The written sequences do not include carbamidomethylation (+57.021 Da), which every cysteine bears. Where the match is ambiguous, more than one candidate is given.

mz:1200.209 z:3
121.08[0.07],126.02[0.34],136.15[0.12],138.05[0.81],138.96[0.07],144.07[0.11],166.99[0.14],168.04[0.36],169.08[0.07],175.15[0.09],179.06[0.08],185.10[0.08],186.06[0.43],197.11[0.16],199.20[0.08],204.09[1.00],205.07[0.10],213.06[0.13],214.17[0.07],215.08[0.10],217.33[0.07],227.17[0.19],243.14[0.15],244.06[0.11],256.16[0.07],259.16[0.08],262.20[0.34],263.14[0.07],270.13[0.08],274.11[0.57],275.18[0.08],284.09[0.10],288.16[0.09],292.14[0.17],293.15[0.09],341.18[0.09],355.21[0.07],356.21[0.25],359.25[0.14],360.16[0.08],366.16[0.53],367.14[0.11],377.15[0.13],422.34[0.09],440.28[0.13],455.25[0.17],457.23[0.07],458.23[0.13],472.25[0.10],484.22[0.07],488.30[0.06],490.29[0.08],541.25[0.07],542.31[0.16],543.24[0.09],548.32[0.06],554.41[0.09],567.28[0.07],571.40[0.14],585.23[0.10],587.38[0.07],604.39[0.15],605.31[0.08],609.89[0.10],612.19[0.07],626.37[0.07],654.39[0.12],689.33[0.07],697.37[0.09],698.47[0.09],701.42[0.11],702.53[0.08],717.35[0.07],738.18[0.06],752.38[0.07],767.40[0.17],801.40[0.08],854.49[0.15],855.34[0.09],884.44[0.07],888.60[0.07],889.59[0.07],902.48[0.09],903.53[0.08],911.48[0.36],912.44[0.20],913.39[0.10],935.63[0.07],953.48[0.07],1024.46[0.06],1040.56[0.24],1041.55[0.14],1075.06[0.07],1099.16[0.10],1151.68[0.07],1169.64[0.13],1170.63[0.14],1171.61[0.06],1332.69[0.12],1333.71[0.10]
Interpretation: ISSLAVTFS(ph)PQTEEPEEVLEYEEGSYNLDSR
Assignment confidence: fair, 65%
Runners-up: ISSLAVTFSPQT(ph)EEPEEVLEYEEGSYNLDSR, speculative, 15%; ISSLAVT(ph)FSPQTEEPEEVLEYEEGSYNLDSR, speculative, 15%
Organism: Homo sapiens
Fragment ions for the first candidate: Y immonium = 136.15, y1 = 175.15, y2 = 262.20, b3-H2O = 270.13, b3 = 288.16, y3-H2O = 359.25, y3 = 377.15, b5 or y4-H2O = 472.25, y4 = 490.29, b6 = 571.40, y5-NH3 = 587.38, y5 = 604.39, b7-H2O = 654.39, y6 = 767.40, y7 = 854.49, y7 M+1 = 855.34, b9-H3PO4 = 888.60, y8 = 911.48, y8 M+1 = 912.44, y9 = 1040.56, y9 M+1 = 1041.55, y10 = 1169.64, y11 = 1332.69, y11 M+1 = 1333.71

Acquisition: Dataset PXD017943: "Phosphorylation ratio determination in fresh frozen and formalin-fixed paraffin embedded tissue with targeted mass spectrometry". Origin (species): Homo sapiens. Experimental condition: material: fresh frozen brain tissue; clinical group: normal brain. Analysis was carried out on Orbitrap Fusion Lumos. Fragment m/z values are accurate only to about 0.5.